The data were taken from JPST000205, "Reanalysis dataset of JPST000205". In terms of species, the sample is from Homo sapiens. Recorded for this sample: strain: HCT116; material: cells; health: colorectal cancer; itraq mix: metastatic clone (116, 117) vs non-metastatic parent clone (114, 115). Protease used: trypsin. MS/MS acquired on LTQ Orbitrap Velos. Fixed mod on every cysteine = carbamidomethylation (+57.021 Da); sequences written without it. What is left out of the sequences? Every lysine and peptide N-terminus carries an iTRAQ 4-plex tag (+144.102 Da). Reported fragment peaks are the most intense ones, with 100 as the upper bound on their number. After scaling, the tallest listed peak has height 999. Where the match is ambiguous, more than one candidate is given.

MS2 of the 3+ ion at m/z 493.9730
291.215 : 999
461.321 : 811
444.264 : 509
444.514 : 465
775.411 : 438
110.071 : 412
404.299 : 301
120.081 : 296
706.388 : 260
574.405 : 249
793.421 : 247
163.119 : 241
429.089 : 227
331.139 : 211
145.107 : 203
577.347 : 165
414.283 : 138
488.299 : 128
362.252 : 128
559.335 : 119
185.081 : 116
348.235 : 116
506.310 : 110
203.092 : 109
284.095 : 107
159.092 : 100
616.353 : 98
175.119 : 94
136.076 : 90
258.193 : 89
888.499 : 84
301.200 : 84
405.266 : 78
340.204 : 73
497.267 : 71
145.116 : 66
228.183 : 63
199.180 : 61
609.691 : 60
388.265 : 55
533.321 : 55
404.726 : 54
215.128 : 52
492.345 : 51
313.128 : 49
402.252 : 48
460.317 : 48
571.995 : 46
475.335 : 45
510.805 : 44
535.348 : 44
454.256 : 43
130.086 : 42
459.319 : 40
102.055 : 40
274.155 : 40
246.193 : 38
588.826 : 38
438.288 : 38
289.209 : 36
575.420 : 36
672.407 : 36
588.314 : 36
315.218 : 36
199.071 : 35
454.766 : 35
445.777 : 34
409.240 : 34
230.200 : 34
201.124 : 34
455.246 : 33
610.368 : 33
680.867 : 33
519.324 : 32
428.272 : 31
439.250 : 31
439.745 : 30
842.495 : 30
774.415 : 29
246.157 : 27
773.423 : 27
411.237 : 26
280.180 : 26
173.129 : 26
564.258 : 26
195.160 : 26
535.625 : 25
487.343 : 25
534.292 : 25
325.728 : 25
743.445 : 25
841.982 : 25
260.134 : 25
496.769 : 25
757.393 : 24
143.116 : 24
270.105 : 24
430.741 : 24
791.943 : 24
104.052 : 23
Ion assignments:
mz,ion
102.06,imm E
120.08,imm F
145.11,cleaved tag
173.13,int SL-28
201.12,int SL
230.20,a_1
258.19,b_1
291.22,y_1
404.30,y_2
405.27,b_2
461.32,y_3
488.30,precursor-17^3+
506.31,b_3
559.34,b_4-18
574.41,y_4
577.35,b_4
706.39,b_5
775.41,b_6-18
793.42,b_6
888.50,b_7-18
Match: LFTAESLIGLK (secure)
Formula: C64[13C]6H118N14[15N]2O18
Precursor mass error: +1.3 ppm
Bond coverage: 10 of 10
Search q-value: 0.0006
Source protein: Coatomer subunit delta (ARCN1, P48444)